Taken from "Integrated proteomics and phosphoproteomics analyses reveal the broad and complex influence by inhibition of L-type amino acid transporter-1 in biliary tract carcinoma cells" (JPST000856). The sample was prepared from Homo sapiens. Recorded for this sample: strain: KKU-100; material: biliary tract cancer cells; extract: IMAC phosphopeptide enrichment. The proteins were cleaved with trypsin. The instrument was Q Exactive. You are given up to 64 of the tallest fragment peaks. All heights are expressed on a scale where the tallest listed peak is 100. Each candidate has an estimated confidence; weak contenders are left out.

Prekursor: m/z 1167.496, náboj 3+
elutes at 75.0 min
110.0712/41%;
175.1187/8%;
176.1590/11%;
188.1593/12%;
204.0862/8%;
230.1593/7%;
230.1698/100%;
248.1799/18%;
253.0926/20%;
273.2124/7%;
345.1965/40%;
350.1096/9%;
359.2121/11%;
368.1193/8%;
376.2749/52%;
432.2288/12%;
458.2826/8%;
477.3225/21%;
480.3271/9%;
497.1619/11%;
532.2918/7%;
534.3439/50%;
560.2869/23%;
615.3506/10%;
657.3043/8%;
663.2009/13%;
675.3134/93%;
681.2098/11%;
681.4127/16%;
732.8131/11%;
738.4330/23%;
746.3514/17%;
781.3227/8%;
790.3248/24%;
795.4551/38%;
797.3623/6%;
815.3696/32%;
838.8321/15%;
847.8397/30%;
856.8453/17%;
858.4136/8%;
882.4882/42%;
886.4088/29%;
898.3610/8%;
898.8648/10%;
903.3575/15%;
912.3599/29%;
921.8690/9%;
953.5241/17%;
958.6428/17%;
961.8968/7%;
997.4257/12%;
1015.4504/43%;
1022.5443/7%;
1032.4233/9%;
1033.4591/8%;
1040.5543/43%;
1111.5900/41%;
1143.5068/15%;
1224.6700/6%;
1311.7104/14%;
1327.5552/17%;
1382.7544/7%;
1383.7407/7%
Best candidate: (tmt)-DSQDAS(ph)AEQS(ph)DHDDEVASLASASGGFGTK(tmt)
Estimated confidence: moderate
Next best: (tmt)-DSQDAS(ph)AEQSDHDDEVAS(ph)LASASGGFGTK(tmt) [very weak]
Localization is not certain.
Protein: Enhancer of mRNA-decapping protein 4 (EDC4, Q6P2E9); Protein positions: 870-898; Species: Homo sapiens; Neutral mass: 3499.466 Da
Assignments (top candidate): 110.07 H immonium, 230.16 y2-H2O^2, 230.17 cleaved tag, 253.09 internal DH, 345.20 b1, 368.12 internal DHD, 376.27 y1, 432.23 b2, 477.32 y2, 497.16 internal HDDE, 532.29 a3, 534.34 y3, 560.29 b3, 657.30 b4-H2O, 675.31 b4, 681.41 y4, 738.43 y5, 746.35 b5, 795.46 y6, 815.37 b6-H3PO4, 882.49 y7, 886.41 b7-H3PO4, 953.52 y8, 1015.45 b8-H3PO4, 1022.54 y9-H2O, 1040.55 y9, 1111.59 y10, 1143.51 b9-H3PO4, 1224.67 y11, 1311.71 y12, 1382.75 y13